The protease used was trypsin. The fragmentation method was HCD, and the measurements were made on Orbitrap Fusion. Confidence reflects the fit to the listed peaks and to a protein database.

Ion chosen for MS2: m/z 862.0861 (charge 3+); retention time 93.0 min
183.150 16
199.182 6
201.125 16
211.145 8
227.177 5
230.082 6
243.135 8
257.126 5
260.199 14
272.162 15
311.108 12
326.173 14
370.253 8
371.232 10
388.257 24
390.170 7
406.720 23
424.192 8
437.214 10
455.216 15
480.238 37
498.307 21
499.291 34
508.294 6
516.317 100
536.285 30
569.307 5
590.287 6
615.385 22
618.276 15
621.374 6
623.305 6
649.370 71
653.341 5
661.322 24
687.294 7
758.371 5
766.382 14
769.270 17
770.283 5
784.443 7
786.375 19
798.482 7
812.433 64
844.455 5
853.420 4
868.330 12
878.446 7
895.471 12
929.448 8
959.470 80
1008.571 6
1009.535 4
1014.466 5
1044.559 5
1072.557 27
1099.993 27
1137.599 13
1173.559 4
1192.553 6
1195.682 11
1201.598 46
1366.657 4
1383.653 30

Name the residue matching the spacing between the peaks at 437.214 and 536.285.
A residue mass of 99.068, that of valine (V), matches the observed gap of 99.071.

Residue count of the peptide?
21 amino acid residues.

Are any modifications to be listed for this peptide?
Yes, list oxidation on M8 and trioxidation on C16.

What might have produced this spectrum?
{"HGLEVIYM[+15.9949]IEPIDEYC[+47.9847]VQQLK": "good, 90%"}

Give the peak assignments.
260.199: y2 | 388.257: y3 | 516.317: y4 | 615.385: y5 | 766.382: y6 | 929.448: y7 | 1383.653: y11 | 437.214: b4 | 536.285: b5 | 649.370: b6 | 812.433: b7 | 406.720: b7++ | 959.470: b8 | 480.238: b8++ | 1072.557: b9 | 1201.598: b10 | 371.232: y3-NH3 | 498.307: y4-H2O | 499.291: y4-NH3 | 895.471: b8-CH4SO | 1137.599: b10-CH4SO | 508.294: a5 | 621.374: a6 | 784.443: a7 | 1044.559: a9 | 183.150: int. PI-CO | 211.145: int. PI | 243.135: int. LE | 257.126: int. QQ | 311.108: int. YM[+15.9949] | 326.173: int. PID | 390.170: int. M[+15.9949]IE | 424.192: int. IYM[+15.9949] | 455.216: int. EPID | 618.276: int. PIDEY | 769.270: int. PIDEYC[+47.9847]